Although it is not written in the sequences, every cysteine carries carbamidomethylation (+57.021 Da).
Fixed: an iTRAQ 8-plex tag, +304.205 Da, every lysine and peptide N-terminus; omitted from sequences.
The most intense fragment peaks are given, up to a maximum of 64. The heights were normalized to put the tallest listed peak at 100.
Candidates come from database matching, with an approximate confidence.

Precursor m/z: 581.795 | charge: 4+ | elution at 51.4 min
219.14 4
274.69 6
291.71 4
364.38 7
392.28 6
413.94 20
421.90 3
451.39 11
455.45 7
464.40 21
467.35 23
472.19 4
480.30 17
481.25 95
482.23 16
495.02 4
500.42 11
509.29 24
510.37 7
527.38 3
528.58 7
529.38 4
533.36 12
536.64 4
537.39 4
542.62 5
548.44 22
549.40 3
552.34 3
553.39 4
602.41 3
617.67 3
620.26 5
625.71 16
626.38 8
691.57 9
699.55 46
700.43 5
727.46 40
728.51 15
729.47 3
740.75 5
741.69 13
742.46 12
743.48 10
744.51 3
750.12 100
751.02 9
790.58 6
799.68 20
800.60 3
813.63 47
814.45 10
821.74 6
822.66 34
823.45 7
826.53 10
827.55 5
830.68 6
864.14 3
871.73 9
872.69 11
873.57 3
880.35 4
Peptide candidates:
* GFAFVTFDDH(ox)DSVDK, moderate
Ion assignments:
b5++: 413.94
y1: 451.39
a2: 481.25
y10+++: 500.42
b2: 509.29
b2 isotope: 510.37
y11+++: 533.36
y2-H2O: 548.44
a3: 552.34
y8++: 625.71
y9++: 699.55
b4: 727.46
b4 isotope: 728.51
y10++: 750.12
y11++: 799.68
b5: 826.53
b5 isotope: 827.55

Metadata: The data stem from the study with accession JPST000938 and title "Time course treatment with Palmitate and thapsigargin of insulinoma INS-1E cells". The sample derives from Rattus rattus. Sample details: material: INS-1E insulinoma cells; strain: INS-1E. Protease used: trypsin. The peptide ions were fragmented by CID; the mass spectrometer was LTQ Orbitrap Velos. Fragment m/z values are accurate only to about 0.5.